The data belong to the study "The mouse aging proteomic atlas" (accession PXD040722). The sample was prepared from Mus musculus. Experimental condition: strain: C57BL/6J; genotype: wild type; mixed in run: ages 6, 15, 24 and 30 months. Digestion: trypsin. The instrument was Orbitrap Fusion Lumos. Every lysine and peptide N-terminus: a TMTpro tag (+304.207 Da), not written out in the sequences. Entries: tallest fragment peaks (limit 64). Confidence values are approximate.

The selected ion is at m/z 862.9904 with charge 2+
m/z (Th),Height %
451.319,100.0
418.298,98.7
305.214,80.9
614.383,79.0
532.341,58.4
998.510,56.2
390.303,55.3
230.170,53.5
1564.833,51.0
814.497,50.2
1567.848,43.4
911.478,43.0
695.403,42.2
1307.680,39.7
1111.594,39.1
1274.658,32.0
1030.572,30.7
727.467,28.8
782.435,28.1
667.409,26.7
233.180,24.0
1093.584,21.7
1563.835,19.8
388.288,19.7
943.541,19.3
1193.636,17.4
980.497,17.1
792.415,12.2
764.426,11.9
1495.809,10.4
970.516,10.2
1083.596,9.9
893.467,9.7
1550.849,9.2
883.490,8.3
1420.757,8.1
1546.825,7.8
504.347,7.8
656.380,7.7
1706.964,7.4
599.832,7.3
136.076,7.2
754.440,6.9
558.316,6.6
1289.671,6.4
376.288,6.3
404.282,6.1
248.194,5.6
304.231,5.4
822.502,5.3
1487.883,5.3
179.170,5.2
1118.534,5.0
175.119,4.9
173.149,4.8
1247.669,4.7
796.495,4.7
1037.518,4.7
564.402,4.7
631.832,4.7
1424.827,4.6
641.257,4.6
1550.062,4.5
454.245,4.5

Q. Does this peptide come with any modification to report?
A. No modifications to list.

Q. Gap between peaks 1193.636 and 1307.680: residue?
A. It works out to 114.044, which fits asparagine (N) (residue mass 114.043).

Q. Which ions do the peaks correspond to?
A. y1 451.319, y2 614.383, y3 727.467, y4 814.497, y5 943.541, y6 1030.572, y7 1193.636, y8 1307.680, b1 418.298, b2 532.341, b3 695.403, b4 782.435, b5 911.478, b6 998.510, b7 1111.594, b8 1274.658, y4-H2O 796.495, y8-H2O 1289.671, b4-H2O 764.426, b5-H2O 893.467, b6-H2O 980.497, b7-H2O 1093.584, a1 390.303, a2 504.347, a3 667.409, a4 754.440, a6 970.516, a7 1083.596, immonium Y 136.076, whole tag 305.214

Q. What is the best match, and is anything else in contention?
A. INYSESLYK
Estimated confidence: very high

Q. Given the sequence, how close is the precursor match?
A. That is an error of +1.2 ppm, since the calculated m/z is 862.9894.